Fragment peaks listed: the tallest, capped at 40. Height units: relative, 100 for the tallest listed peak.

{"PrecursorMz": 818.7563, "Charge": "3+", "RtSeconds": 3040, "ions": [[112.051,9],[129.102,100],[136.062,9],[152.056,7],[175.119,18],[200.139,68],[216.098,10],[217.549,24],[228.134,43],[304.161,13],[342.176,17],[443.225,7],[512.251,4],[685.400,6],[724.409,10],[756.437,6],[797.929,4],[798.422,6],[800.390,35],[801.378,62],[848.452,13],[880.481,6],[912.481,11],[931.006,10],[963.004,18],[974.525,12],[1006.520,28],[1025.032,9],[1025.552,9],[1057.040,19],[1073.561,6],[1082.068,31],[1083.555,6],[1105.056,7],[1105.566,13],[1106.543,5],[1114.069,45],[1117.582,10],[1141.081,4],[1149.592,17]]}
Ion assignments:
- y1 +R, 175.119
- y7, 685.400
- y8 +A, 756.437
- y16²⁺, 724.409
- y17²⁺ +M(ox), 797.929
- y18²⁺ +T, 848.452
- y19²⁺ +Q, 912.481
- y20²⁺ +T, 963.004
- y21²⁺ +S, 1006.520
- y22²⁺ +T, 1057.040
- y23²⁺ +N, 1114.069
- y24²⁺ +A, 1149.592
- b2 +(cam)-VA, 228.134
- b3 +N, 342.176
- b4 +T, 443.225
- y19-CH4SO²⁺, 880.481
- y20-CH4SO²⁺, 931.006
- y21-CH4SO²⁺, 974.525
- y23-CH4SO²⁺, 1082.068
- y23-H2O²⁺, 1105.056
- y24-CH4SO²⁺, 1117.582
- y24-NH3²⁺, 1141.081
- b5-H2O, 512.251
- a1, 129.102
- a2, 200.139
- int. NT, 216.098
- y23-H2O²⁺ 13C, 1105.566
Match: (cam)-VANTSTQTM(ox)GPRPAAAAAAATPAVR
Confidence in the match: 0.75
Neutral mass: 2453.247 Da

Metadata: Sample species: Homo sapiens. Experimental condition: material: CD4+ T helper cells (TH0 culture); treatment: UV crosslinking; extract: oligo-dT RNA interactome capture eluate, RNase treated. Enzyme used for proteolysis: trypsin. Instrument used: Q Exactive HF. Fragmentation used: HCD.